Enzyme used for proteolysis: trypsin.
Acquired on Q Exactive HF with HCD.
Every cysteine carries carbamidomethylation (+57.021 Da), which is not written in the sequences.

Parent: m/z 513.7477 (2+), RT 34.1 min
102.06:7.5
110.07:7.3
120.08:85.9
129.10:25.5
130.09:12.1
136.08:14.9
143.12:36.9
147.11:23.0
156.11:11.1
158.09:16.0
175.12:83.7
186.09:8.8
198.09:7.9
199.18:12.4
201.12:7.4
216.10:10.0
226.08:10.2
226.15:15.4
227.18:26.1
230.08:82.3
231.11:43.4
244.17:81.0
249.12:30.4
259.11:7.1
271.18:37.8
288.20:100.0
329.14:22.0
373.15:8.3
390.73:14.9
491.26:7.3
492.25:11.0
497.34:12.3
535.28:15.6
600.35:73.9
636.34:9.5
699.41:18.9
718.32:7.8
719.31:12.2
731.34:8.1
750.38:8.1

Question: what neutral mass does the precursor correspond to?
From (m/z − 1.00728) × 2 we get 1025.481 Da.

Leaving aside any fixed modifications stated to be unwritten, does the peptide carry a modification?
The answer is no.

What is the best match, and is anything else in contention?
EFNTGSFPK
Match probability: 0.99

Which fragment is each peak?
120.08 is F immonium | 244.17 is y2 | 249.12 is a2 | 129.10 is y1-H2O | 147.11 is y1 | 535.28 is y5 | 226.15 is y2-H2O | 130.09 is y1-NH3 | 636.34 is y6 | 373.15 is b3-H2O | 750.38 is y7 | 102.06 is a1 | 259.11 is b2-H2O

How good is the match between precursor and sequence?
Calculated m/z 513.7482 implies an error of -0.9 ppm.

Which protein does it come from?
Peptidase M16C associated domain-containing protein (PHATRDRAFT_232, B7FSD7), residues 389 to 397.

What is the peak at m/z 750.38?
It is y7 at m/z 750.38: the last 7 residues (NTGSFPK), charge 1+.

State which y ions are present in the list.
y1, y2, y5, y6 and y7.